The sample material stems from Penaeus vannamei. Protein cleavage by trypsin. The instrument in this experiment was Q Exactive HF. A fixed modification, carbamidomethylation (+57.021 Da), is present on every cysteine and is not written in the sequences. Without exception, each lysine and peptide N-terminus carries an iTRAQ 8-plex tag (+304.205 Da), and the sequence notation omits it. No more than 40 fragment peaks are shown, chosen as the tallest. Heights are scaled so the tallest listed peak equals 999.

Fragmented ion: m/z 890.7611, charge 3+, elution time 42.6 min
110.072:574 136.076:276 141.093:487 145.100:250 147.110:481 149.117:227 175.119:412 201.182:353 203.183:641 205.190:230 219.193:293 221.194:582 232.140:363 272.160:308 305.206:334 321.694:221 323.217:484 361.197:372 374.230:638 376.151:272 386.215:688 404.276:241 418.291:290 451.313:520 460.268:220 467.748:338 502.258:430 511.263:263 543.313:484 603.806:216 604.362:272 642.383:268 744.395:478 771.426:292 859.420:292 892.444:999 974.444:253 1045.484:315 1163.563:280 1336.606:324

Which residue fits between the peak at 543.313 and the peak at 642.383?
Difference 99.070, in line with valine (V) (residue mass 99.068).

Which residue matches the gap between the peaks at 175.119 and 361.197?
The residue matching the gap of 186.078 is tryptophan (W), residue mass 186.079.

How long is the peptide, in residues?
Peptide length = 20 residues.

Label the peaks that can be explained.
{"imm(H)": 110.072, "imm(Y)": 136.076, "y1": 175.119, "b2(2+)": 272.160, "b3(2+)": 321.694, "y2": 361.197, "b4(2+)": 386.215, "y3": 460.268, "b5(2+)": 467.748, "b6-H2O(2+)": 502.258, "b6(2+)": 511.263, "b2": 543.313, "b8(2+)": 603.806, "b3": 642.383, "y5": 744.395, "b4": 771.426, "y6": 859.420, "y7": 974.444, "y8": 1045.484, "y11": 1336.606}

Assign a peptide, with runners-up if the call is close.
THVEYSANQGSFADDFHVWR, probability 0.99

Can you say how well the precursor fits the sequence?
The m/z should be 890.7595 in theory, so the error is +1.8 ppm.